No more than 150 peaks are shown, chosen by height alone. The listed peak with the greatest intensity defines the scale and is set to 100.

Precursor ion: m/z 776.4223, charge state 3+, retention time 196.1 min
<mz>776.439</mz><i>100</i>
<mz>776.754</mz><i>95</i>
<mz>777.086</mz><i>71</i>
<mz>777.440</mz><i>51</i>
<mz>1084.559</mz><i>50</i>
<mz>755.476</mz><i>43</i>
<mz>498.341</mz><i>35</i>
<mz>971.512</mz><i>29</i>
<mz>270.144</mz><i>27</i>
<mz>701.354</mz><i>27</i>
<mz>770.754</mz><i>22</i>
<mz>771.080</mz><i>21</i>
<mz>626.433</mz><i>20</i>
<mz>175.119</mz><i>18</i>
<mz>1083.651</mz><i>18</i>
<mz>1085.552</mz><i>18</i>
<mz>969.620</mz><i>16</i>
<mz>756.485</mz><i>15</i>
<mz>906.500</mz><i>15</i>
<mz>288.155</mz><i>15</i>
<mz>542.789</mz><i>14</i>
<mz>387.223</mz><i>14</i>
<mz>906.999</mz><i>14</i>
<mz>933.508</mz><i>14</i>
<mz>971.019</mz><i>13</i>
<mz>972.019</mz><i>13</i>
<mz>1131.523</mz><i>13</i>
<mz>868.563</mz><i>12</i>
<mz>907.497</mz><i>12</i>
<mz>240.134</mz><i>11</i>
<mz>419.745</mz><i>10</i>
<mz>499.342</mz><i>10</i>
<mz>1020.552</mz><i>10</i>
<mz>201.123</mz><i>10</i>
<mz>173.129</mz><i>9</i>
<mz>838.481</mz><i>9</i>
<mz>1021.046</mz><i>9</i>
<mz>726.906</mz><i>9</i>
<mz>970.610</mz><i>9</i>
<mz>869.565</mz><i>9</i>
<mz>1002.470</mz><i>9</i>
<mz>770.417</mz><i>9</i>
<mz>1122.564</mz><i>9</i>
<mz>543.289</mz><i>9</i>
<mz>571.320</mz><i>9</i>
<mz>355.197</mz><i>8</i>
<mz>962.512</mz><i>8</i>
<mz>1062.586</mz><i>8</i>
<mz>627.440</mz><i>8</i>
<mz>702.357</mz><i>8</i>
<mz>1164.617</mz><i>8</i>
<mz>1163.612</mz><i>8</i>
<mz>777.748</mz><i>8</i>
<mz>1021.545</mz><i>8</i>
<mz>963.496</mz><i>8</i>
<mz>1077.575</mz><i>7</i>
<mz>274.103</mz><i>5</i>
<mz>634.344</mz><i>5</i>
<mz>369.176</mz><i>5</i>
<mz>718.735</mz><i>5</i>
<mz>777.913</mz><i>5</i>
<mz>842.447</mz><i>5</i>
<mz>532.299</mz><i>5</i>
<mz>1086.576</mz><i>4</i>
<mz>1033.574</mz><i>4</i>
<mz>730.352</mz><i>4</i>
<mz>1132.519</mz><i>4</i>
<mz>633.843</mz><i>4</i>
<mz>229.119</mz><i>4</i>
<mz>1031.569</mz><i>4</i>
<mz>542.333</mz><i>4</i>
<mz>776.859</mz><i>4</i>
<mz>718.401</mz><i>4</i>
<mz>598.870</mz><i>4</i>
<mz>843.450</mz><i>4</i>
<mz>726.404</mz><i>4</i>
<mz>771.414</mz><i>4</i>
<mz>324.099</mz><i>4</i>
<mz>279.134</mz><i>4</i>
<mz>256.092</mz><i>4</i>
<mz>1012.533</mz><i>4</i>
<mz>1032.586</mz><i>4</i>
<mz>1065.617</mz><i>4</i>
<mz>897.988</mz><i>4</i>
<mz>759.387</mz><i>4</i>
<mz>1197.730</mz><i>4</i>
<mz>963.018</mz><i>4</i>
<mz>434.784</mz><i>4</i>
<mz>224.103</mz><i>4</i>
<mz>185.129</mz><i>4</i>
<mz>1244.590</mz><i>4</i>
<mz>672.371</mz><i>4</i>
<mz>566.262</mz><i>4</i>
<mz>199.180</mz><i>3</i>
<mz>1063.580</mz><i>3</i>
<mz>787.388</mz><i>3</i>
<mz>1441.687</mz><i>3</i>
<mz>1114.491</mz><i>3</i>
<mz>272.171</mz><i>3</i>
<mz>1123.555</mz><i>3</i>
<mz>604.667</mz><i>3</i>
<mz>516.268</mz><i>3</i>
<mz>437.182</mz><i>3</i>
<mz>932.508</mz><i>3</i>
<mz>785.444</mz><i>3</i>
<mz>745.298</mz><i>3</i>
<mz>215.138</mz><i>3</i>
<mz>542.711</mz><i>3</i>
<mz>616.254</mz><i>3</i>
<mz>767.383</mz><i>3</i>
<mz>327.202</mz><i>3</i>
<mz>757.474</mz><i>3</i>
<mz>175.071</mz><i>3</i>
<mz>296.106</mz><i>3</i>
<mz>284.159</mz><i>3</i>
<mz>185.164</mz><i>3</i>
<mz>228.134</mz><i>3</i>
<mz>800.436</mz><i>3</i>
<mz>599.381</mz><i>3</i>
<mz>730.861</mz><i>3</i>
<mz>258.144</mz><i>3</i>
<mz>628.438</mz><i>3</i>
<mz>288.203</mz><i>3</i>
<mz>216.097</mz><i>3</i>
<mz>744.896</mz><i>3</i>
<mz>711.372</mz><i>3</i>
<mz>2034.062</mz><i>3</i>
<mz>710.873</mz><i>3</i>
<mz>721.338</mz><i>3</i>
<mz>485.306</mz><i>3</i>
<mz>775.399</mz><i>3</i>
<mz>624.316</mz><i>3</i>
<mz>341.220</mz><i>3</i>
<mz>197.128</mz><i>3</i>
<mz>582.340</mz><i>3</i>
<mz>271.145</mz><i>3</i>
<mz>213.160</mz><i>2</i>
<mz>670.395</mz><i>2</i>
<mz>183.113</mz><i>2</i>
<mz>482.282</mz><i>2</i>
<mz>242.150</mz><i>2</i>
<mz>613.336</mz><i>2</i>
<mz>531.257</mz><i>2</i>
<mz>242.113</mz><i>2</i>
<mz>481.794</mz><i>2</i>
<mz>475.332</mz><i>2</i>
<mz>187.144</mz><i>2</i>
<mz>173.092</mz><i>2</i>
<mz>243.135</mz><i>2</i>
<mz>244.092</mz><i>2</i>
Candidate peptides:
1. SSLVEKDENELNTIEKPILR	near certain
Modified residues: none
Matched intensity: 43%
Order taken from the database: E8-N9, P17-I18
Peaks accounted for:
| m/z | ion |
|---|---|
| 755.476 | y_6+ |
| 498.341 | y_4+ |
| 971.512 | y_16++ isotope |
| 270.144 | b_3-H2O+ |
| 770.754 | p-NH3+++ |
| 626.433 | y_5+ |
| 175.119 | y_1+ |
| 1083.651 | y_9+ |
| 969.620 | y_8+ |
| 756.485 | y_6+ isotope |
| 906.500 | y_15++ |
| 288.155 | b_3+ |
| 387.223 | b_4+ |
| 906.999 | y_15++ isotope |
| 971.019 | y_16++ |
| 972.019 | y_16++ 2nd isotope |
| 1131.523 | b_10+ |
| 868.563 | y_7+ |
| 907.497 | y_15++ 2nd isotope |
| 240.134 | int(EK-H2O) |
| 499.342 | y_4+ isotope |
| 1020.552 | y_17++ |
| 201.123 | int(SL) |
| 173.129 | int(SL-CO) |
| 1021.046 | y_17++ isotope |
| 869.565 | y_7+ isotope |
| 1002.470 | b_9+ |
| 770.417 | p-H2O+++ |
| 355.197 | int(EKP) |
| 962.512 | y_16-NH3++ |
| 627.440 | y_5+ isotope |
| 1021.545 | y_17++ 2nd isotope |
| 718.735 | y_18+++ isotope |
| 842.447 | y_14++ |
| 730.352 | b_13++ |
| 1132.519 | b_10+ isotope |
| 229.119 | int(VE) |
| 542.333 | y_9++ |
| 718.401 | y_18+++ |
| 598.870 | y_10++ |
| 897.988 | y_15-NH3++ |
| 759.387 | b_7+ |
| 963.018 | y_16-NH3++ isotope |
| 434.784 | y_7++ |
| 1244.590 | b_11+ |
| 566.262 | b_10++ |
| 1441.687 | b_13-H2O+ |
| 1114.491 | b_10-NH3+ |
| 516.268 | b_5+ |
| 215.138 | int(TI) |
| 175.071 | b_2+ |
| 185.164 | int(LV-CO) |
| 228.134 | int(LN) |
| 258.144 | int(EK) |
| 628.438 | y_5+ 2nd isotope |
| 288.203 | y_2+ |
| 216.097 | int(NT) |
| 721.338 | b_13-H2O++ |
| 485.306 | y_8++ |
| 197.128 | int(TI-H2O) |
| 271.145 | b_3-H2O+ isotope |
| 213.160 | int(LV) |
| 183.113 | int(SL-H2O) |
| 187.144 | int(TI-CO) |
| 243.135 | int(EL) |
| 244.092 | int(EN) |

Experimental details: The sample under study is from Homo sapiens. Sample details: material: peripheral blood mononuclear cell nuclear extract; treatment: none (nuclear proteome); extract: nuclear extract, FASP digest; method: label-free, SAX fractionation; fraction: SAX pH 8. Fragment ions were generated by HCD.